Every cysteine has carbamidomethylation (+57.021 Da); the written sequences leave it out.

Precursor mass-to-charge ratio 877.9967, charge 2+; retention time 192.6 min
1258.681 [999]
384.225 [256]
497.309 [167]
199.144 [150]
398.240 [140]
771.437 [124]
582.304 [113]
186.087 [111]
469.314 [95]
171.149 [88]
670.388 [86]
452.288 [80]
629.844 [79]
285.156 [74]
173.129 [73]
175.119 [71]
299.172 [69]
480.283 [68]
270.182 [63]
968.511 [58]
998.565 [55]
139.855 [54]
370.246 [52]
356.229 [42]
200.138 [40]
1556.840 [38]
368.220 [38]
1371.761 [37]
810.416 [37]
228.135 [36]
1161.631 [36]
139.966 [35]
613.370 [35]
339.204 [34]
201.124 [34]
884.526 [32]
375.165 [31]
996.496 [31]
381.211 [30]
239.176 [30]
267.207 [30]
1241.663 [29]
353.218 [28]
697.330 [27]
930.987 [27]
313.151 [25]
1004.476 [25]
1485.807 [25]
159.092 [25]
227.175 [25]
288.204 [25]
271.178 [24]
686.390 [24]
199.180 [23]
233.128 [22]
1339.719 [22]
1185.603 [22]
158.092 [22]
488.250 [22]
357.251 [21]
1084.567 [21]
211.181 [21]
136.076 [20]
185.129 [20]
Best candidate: VVANIPYNITGPLLDR, high, 98%
Monoisotopic mass: 1753.9727 Da
Precursor error: +3.5 ppm
Share of listed intensity explained: 75%
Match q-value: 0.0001
Peak annotations: y11 = 1258.681, b4 = 384.225, b5 = 497.309, b2 = 199.144, int(VANI) = 398.240, y7 = 771.437, int(AN) = 186.087, a5 = 469.314, a2 = 171.149, y6 = 670.388, y11^2 = 629.844, int(VAN) = 285.156, y1 = 175.119, int(ANI) = 299.172, b5-17 = 480.283, b3 = 270.182, y9 = 998.565, a4 = 356.229, int(NI-28) = 200.138, y14 = 1556.840, y12 = 1371.761, int(NI) = 228.135, y10 = 1161.631, y5 = 613.370, y8 = 884.526, int(PYN) = 375.165, y11-17 = 1241.663, y13 = 1485.807, int(LL) = 227.175, y12^2 = 686.390, int(LL-28) = 199.180, y1-17 = 158.092, int(NIPY) = 488.250, immonium Y = 136.076

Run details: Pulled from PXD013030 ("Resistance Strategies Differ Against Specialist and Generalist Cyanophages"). Proteins extracted in 2% SDC with sonication, reduced, alkylated and digested twice with trypsin, desalted on C18 tips; label-free reverse-phase nanoLC (180 min gradient) on a Q Exactive Plus, positive mode, top-10 HCD. Recorded for this sample: organism: Synechococcus; treatment: cyanophage infection. Digestion protease: trypsin. Fragmented by HCD.